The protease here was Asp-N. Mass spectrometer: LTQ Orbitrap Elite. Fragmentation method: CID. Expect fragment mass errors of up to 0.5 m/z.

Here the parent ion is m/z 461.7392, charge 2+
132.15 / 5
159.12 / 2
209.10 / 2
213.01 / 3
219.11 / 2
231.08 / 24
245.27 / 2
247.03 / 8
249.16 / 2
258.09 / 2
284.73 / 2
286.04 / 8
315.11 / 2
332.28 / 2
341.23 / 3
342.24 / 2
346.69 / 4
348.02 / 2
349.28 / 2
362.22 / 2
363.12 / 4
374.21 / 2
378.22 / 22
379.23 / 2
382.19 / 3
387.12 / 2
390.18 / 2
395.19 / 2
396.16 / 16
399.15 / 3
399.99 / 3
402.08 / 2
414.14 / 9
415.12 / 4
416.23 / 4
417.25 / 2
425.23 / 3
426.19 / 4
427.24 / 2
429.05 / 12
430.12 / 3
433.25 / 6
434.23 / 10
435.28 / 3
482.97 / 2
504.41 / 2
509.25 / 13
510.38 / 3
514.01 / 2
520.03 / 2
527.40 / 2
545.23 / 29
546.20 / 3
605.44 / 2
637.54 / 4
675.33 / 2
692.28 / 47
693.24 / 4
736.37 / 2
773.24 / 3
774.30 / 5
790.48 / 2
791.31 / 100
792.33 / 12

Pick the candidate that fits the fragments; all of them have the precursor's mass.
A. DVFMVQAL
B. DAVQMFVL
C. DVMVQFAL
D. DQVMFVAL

Answer: B
Matched b and y ions per candidate: 4 for A, 11 for B, 2 for C and 2 for D.

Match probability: 0.99
Identified fragments: y_1 +L = 132.15, y_2 +V = 231.08, y_3 +F = 378.22, y_4 +M = 509.25, b_3 +DAV = 286.04, b_4 +Q = 414.14, b_5 +M = 545.23, b_6 +F = 692.28, b_7 +V = 791.31, y_7-NH3 = 790.48, b_4-H2O = 396.16, b_6-NH3 = 675.33, b_7-H2O = 773.24, b_7-NH3 = 774.30, y_3 M+1 = 379.23, y_4 M+1 = 510.38, b_5 M+1 = 546.20, b_6 M+1 = 693.24, b_7 M+1 = 792.33